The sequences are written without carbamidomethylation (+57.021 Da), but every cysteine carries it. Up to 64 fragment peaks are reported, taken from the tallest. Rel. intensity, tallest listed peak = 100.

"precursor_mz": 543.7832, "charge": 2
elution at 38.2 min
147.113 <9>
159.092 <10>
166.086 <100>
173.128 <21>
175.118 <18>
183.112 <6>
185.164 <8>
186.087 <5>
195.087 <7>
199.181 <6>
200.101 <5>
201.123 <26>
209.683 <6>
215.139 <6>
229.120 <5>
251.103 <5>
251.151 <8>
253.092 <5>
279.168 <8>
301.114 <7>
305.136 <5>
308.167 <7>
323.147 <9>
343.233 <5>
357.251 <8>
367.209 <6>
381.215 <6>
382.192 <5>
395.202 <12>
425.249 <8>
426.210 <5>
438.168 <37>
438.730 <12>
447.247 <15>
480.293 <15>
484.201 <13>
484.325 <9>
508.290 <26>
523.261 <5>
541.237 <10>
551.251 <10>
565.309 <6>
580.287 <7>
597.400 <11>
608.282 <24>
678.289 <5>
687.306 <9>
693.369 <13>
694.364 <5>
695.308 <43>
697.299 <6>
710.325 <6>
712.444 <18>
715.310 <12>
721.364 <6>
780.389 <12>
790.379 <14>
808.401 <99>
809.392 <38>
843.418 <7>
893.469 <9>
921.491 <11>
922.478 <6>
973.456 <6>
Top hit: LSGLHGQDLF [secure]
Modified residues: none | Elemental formula: C49H75N13O15 | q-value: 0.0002 | Protein: Prostatic acid phosphatase (ACP3, P15309) | Residues: 194-203 | Taxon: Homo sapiens | Termini: one end was not made by the enzyme
Annotation: 166.09 y(1) | 173.13 a(2) | 183.11 b(2)-H2O | 201.12 b(2) | 279.17 y(2) | 301.11 internal-GQD | 323.15 internal-HGQ | 395.20 internal-SGLH | 480.29 a(5) | 508.29 b(5) | 565.31 b(6) | 693.37 b(7) | 790.38 b(8)-H2O | 808.40 b(8) | 921.49 b(9) | 973.46 y(9)

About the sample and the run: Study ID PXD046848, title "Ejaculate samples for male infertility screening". organism=Homo sapiens. Protease for the digest: trypsin. Instrument of acquisition: Q Exactive HF.